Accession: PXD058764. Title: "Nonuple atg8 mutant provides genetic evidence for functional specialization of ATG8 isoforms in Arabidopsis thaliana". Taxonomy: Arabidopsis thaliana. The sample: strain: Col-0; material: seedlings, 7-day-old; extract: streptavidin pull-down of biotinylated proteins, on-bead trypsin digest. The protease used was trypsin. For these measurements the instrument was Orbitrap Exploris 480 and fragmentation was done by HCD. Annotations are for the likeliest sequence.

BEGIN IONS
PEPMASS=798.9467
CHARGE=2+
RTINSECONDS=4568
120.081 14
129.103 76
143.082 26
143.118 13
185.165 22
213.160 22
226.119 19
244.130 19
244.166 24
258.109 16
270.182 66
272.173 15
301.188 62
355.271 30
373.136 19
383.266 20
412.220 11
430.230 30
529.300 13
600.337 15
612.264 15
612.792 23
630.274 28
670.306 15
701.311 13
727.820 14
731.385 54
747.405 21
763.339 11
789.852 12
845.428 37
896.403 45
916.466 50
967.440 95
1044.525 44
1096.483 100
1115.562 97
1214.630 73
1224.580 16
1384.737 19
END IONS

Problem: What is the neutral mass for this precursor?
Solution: In daltons, 1595.879, from (m/z − 1.00728) × 2.

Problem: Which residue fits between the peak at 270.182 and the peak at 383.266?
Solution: The gap comes to 113.084. The residue that fits is leucine or isoleucine (L/I), residue mass 113.084.

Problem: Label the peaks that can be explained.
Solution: 120.081: imm. F, 185.165: a2, 213.160: b2, 226.119: internal QP, 270.182: b3, 272.173: y2, 355.271: a4, 383.266: b4, 731.385: y6, 845.428: y7, 916.466: y8, 1044.525: y9, 1115.562: y10, 1214.630: y11, 1384.737: y13

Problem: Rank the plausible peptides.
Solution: VLGIVAQANPSFQPR [99%]

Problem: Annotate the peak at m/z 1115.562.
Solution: Identity of m/z 1115.562: y10 - the last 10 residues (AQANPSFQPR), charge 1+.

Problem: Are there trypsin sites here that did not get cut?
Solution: There are none.

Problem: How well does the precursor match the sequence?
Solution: The theoretical value, m/z 798.9465, yields a relative error of +0.3 ppm.